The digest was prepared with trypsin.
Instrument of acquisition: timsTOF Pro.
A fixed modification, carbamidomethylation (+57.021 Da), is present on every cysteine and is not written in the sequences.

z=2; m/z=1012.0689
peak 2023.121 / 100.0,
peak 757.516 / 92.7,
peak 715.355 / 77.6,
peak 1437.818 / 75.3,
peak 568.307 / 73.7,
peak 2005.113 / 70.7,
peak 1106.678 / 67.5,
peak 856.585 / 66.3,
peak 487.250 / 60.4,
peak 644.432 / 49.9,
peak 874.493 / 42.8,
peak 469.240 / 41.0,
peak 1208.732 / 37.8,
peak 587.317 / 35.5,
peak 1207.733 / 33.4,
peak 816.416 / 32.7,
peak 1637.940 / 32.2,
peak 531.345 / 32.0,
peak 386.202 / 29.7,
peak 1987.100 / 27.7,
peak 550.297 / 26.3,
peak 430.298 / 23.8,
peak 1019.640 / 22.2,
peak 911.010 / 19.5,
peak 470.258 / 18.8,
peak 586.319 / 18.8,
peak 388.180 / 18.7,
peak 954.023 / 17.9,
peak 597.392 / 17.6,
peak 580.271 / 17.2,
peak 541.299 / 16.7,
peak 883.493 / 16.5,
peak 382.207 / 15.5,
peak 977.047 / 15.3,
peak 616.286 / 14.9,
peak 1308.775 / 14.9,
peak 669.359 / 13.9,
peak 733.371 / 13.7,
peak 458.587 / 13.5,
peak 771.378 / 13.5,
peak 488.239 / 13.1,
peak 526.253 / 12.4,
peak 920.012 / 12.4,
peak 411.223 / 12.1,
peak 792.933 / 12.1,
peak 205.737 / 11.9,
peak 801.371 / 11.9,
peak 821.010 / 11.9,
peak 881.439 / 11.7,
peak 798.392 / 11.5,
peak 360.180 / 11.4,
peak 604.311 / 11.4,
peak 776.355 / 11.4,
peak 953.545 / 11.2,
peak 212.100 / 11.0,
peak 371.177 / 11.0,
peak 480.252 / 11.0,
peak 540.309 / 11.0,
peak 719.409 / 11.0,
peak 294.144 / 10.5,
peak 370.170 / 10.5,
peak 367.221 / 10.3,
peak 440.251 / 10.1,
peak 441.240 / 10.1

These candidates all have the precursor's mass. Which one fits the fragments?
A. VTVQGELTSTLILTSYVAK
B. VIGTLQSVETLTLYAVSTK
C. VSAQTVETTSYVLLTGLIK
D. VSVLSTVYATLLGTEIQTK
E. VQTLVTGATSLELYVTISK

C, VSAQTVETTSYVLLTGLIK. Number of matched b and y ions: 0 for A, 0 for B, 18 for C, 1 for D and 0 for E.

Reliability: 0.99
Ions assigned: 2023.121 p; 757.516 y(7); 715.355 b(7); 1437.818 y(13); 568.307 b(6)-H2O; 1106.678 y(10); 856.585 y(8); 487.250 b(5); 644.432 y(6); 874.493 y(16)-H2O++; 469.240 b(5)-H2O; 1208.732 y(11) M+1; 1207.733 y(11); 816.416 b(8); 1637.940 y(15); 531.345 y(5); 386.202 b(4); 430.298 y(4); 1019.640 y(9); 586.319 b(6); 388.180 internal-SAQT; 954.023 y(18)-NH3++; 883.493 y(16)++; 1308.775 y(12); 798.392 b(8)-H2O; 719.409 y(13)++